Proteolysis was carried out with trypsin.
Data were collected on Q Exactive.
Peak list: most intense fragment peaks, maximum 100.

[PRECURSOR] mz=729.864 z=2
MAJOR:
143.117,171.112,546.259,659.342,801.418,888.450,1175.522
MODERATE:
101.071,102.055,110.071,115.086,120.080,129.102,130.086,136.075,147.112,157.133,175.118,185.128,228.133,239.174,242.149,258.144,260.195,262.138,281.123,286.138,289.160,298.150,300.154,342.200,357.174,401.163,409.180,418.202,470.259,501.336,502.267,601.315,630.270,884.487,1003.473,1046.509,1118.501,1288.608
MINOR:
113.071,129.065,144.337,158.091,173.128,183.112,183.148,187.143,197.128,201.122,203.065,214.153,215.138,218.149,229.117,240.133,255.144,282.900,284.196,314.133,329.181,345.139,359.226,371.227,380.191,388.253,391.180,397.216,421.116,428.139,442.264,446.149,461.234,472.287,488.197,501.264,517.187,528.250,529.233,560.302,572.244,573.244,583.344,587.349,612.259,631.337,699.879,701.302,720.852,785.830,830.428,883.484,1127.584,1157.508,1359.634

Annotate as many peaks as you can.
175.118,y(1) +R
289.160,y(2) +N
418.202,y(3) +E
546.259,y(4) +Q
659.342,y(5) +I
801.418,y(7) +AA
888.450,y(8) +S
1003.473,y(9) +D
1118.501,y(10) +D
1175.522,y(11) +G
1288.608,y(12) +L
1359.634,y(13) +A
171.112,b(2) +VA
284.196,b(3) +L
158.091,y(1)-NH3
528.250,y(4)-H2O
529.233,y(4)-NH3
1157.508,y(11)-H2O
143.117,a(2)
720.852,p-H2O++
157.133,internal AL-CO
185.128,internal AL
203.065,internal DS
214.153,internal IQ-CO
242.149,internal IQ
286.138,internal LGD
345.139,internal DSAA
357.174,internal ALGD
401.163,internal LGDD
101.071,imm Q
102.055,imm E

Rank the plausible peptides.
VALGDDSAAIQENR
Reliability: 99%
Competing matches: none

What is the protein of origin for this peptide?
Aspartate aminotransferase (GOT1, A0A671WT87), residues 88 to 101.

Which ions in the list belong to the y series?
y1, y2, y3, y4, y5, y7, y8, y9, y10, y11, y12 and y13.

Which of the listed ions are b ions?
b2 and b3.